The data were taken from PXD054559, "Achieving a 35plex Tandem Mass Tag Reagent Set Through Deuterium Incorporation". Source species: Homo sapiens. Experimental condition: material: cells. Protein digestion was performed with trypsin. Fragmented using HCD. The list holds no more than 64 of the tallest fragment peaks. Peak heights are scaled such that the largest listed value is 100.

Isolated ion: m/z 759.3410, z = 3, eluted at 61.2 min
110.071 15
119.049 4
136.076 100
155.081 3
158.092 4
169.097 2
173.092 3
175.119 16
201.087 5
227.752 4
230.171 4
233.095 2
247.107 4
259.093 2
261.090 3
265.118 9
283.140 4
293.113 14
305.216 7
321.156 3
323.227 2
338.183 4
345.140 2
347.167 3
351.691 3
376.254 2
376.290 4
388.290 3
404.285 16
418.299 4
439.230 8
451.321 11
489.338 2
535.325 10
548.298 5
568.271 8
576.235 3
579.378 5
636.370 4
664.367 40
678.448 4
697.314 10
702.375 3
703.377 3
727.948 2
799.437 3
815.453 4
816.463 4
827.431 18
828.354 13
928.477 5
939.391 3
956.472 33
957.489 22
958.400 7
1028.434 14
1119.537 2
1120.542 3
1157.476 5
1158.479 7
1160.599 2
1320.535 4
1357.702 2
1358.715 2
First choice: (tmtpro)-VMEYEYEAEMEETYR
Match confidence: high, 99%
Other contenders: none in contention
Mods: a TMTpro tag on the N-terminus | Precursor mass error: +1.2 ppm | Cleavages seen: 13 of 14 | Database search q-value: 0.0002 | Protein match: YLP motif-containing protein 1 (YLPM1, P49750) | Protein positions: 1896-1910 | Species: Homo sapiens | Measured neutral mass: 2275.001 Da
Annotation:
mz,ion
175.119,y1+ +R
338.183,y2+ +Y
439.230,y3+ +T
568.271,y4+ +E
697.314,y5+ +E
828.354,y6+ +M
1028.434,y8+ +AE
1157.476,y9+ +E
1320.535,y10+ +Y
404.285,b1+ +(tmtpro)-V
535.325,b2+ +M
664.367,b3+ +E
827.431,b4+ +Y
956.472,b5+ +E
1119.537,b6+ +Y
158.092,y1-NH3+
321.156,y2-NH3+
939.391,y7-H2O+
376.290,a1+
636.370,a3+
799.437,a4+
928.477,a5+
173.092,int EA-CO
201.087,int EA
233.095,int ME-CO
247.107,int TY-H2O
259.093,int EE
261.090,int ME
265.118,int TY
293.113,int EY
136.076,immonium Y
305.216,tag ion
1120.542,b6+ isotope
1158.479,y9+ isotope